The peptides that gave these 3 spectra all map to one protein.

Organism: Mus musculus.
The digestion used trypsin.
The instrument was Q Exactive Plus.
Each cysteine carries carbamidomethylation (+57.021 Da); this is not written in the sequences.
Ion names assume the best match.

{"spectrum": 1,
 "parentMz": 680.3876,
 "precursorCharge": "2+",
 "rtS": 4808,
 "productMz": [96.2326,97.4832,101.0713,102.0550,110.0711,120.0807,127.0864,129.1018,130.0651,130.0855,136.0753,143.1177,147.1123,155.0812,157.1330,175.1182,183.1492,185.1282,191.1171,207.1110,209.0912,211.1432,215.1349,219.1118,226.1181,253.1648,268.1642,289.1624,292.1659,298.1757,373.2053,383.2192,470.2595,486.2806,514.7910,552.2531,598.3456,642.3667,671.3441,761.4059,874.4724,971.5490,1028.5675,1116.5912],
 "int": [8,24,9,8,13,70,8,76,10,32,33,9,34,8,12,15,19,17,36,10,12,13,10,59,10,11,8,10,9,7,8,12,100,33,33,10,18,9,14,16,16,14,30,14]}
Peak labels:
470.26	y(4)
129.10	y(1)-18
120.08	Imm-F
219.11	b(2)
191.12	a(2)
147.11	y(1)
486.28	y(8)^2
136.08	Imm-Y
514.79	y(9)^2
130.09	y(1)-17
1028.57	y(9)
183.15	internal PI-28
598.35	y(5)
761.41	y(6)
971.55	y(8)
211.14	internal PI
292.17	internal YK
102.06	Imm-E
373.21	y(3)
268.16	internal IGP
155.08	internal GP
127.09	internal GP-28
Call: AFIGPIYKPPEK, high

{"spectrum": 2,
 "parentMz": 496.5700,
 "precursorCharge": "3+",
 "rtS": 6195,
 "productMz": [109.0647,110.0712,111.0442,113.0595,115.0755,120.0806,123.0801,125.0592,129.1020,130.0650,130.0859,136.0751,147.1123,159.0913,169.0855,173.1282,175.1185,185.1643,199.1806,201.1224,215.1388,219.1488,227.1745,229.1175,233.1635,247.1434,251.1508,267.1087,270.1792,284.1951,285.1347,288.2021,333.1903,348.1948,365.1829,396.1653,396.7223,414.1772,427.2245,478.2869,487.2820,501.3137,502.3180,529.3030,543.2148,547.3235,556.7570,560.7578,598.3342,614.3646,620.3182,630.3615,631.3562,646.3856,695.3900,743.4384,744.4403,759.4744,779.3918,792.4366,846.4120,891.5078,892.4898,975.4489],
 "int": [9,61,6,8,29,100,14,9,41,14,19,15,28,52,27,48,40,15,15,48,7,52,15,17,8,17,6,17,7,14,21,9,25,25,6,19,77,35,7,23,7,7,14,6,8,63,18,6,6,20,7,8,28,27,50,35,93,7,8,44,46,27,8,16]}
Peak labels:
120.08	Imm-F
110.07	Imm-H
159.09	Imm-W
201.12	a(2)
846.41	y(6)
129.10	y(1)-18
414.18	internal EFH
147.11	y(1)
348.19	a(3)
333.19	y(2)
130.09	y(1)-17
396.17	internal EFH-18
556.76	y(8)^2
229.12	b(2)
975.45	y(7)
543.21	internal EFHE
620.32	y(4)
Call: VEFHEPETWWK, high

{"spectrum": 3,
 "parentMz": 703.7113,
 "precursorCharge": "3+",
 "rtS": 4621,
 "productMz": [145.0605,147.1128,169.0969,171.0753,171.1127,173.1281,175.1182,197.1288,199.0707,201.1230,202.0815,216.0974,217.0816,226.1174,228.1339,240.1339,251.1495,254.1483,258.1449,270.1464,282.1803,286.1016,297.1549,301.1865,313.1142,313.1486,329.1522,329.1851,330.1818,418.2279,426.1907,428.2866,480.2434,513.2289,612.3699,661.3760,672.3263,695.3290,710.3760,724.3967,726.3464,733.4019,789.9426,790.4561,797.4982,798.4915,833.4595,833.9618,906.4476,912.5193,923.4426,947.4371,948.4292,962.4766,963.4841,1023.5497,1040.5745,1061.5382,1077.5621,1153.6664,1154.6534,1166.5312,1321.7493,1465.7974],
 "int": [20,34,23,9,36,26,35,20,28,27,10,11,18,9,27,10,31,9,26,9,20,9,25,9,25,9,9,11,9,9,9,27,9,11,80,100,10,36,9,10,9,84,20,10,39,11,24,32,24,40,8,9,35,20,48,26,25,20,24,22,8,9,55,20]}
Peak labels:
661.38	y(13)^2
733.40	y(15)^2
612.37	y(6)
1321.75	y(13)
912.52	y(9)
171.11	b(2)
147.11	y(1)
833.96	y(17)^2 M+1
199.07	internal SE-18
228.13	b(3)
201.12	y(2)-17
428.29	y(4)
258.14	internal SIG
1023.55	y(10)-17
297.15	b(4)-18
1040.57	y(10)
833.46	y(17)^2
169.10	internal PA
1153.67	y(11)
789.94	y(16)^2
1465.80	y(15)
145.06	internal GS
282.18	internal PAL
217.08	internal SE
513.23	b(6)-18
724.40	y(15)-18^2
202.08	internal GGS
240.13	internal SIG-18
313.15	internal GSPA
Call: LGGSESIGSPALQDGKPSPLAK, high

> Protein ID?
NEDD4-binding protein 2-like 2 (N4bp2l2, Q8JZS6).

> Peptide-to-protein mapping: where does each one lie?
LGGSESIGSPALQDGKPSPLAK (90-111), AFIGPIYKPPEK (121-132), VEFHEPETWWK (491-501).

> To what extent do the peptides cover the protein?
The coverage comes to 45 of 575 residues, or 8%.